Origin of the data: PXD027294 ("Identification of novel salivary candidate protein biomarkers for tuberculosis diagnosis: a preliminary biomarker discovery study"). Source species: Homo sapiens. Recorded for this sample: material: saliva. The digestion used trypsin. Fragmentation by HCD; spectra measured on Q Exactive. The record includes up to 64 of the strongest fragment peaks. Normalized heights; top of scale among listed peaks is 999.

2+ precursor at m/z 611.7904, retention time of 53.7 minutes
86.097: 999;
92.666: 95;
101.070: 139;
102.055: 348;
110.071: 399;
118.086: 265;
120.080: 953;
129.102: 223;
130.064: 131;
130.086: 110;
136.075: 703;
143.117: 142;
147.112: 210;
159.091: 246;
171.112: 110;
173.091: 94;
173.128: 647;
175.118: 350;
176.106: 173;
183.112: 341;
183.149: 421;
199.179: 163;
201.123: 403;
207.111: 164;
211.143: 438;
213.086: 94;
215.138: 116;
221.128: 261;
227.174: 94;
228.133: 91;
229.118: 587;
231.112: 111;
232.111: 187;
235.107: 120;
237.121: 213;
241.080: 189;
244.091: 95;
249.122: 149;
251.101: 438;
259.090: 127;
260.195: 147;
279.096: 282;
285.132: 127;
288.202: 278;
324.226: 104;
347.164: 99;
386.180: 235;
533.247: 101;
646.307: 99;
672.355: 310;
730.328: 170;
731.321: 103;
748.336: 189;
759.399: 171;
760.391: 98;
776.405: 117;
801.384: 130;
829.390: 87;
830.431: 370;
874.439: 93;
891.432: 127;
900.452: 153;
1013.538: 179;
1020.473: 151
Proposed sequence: TFHFNTVEEV, confident, 99%
Modified residues: none; Chemical formula: C56H79N13O18; Precursor mass error: -0.3 ppm; Intensity explained: 26%; Backbone bonds with an ion: 5 of 9; Taxon: Homo sapiens; Observed mass: 1221.566 Da; Specificity: one end was not made by the enzyme; Order taken from the database: T1-F2, N5-T6, V7-E9
Peaks accounted for:
mz,ion
102.06,immonium E
110.07,immonium H
118.09,y1
120.08,immonium F
221.13,a2
229.12,y2-H2O
231.11,b2-H2O
249.12,b2
386.18,b3
533.25,b4
730.33,b6-H2O
748.34,b6
829.39,b7-H2O